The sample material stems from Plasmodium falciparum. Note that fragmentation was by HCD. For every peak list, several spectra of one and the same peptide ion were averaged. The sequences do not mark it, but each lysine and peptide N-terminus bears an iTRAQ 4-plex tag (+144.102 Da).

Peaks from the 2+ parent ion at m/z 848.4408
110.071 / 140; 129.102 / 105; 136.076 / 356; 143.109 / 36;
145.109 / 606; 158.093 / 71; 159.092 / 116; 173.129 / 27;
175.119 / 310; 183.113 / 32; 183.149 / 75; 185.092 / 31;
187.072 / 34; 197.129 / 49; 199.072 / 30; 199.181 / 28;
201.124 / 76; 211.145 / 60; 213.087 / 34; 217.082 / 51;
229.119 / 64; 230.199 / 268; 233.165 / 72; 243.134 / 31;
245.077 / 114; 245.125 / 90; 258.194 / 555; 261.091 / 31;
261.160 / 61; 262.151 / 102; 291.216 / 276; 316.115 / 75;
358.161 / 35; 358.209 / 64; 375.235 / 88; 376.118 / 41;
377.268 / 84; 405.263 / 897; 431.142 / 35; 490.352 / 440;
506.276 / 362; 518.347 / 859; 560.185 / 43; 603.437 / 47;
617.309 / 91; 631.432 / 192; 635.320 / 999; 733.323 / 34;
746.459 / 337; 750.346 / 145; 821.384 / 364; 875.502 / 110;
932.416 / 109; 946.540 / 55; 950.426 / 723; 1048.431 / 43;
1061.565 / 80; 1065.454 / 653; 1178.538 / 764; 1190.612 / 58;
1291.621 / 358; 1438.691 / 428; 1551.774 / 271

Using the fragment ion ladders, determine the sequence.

Precursor record: m/z 848.4408 | charge 2+ | neutral mass 1694.867 Da.

With water plus a proton (19.018) as the starting point, the y ladder from the C-terminus reads:
y1 175.119: +156.101 = R
y2 262.151: +87.032 = S
y3 375.235: +113.084 = L/I
y4 506.276: +131.041 = M
y5 635.320: +129.044 = E
y6 750.346: +115.026 = D
y7 821.384: +71.038 = A
y8 950.426: +129.042 = E
y9 1065.454: +115.028 = D
y10 1178.538: +113.084 = L/I
y11 1291.621: +113.083 = L/I
y12 1438.691: +147.070 = F
The gap from the last y ion to the whole peptide (MH+) is 257.18, which corresponds to L/I with the terminal +144.10

b ladder, starting at 1.007 for a proton, read from the N-terminus:
b1 258.194: +257.187 = L/I with the terminal +144.10
b2 405.263: +147.069 = F
b3 518.347: +113.084 = L/I
b4 631.432: +113.085 = L/I
b5 746.459: +115.027 = D
b6 875.502: +129.043 = E
b7 946.540: +71.038 = A
b8 1061.565: +115.025 = D
b9 1190.612: +129.047 = E

Match: LFILDEADEMLSR, calculated mass 1694.867 Da. Telling L from I takes more than these masses.

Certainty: 99%
Assignments: 175.119: y1 | 262.151: y2 | 375.235: y3 | 506.276: y4 | 635.320: y5 | 750.346: y6 | 821.384: y7 | 950.426: y8 | 1065.454: y9 | 1178.538: y10 | 1291.621: y11 | 1438.691: y12 | 258.194: b1 | 405.263: b2 | 518.347: b3 | 631.432: b4 | 746.459: b5 | 875.502: b6 | 946.540: b7 | 1061.565: b8 | 1190.612: b9 | 158.093: y1-NH3 | 245.125: y2-NH3 | 358.209: y3-NH3 | 617.309: y5-H2O | 733.323: y6-NH3 | 932.416: y8-H2O | 1048.431: y9-NH3 | 230.199: a1 | 377.268: a2 | 490.352: a3 | 603.437: a4 | 173.129: LS-CO internal | 183.113: LS-H2O internal | 187.072: AD internal | 201.124: LS internal | 217.082: DE-CO internal | 229.119: LD internal | 233.165: FI-CO internal | 245.077: DE internal | 261.091: EM internal | 261.160: FI internal | 316.115: DEA internal | 358.161: LDE internal | 376.118: DEM internal | 431.142: DEAD internal | 145.109: tag ion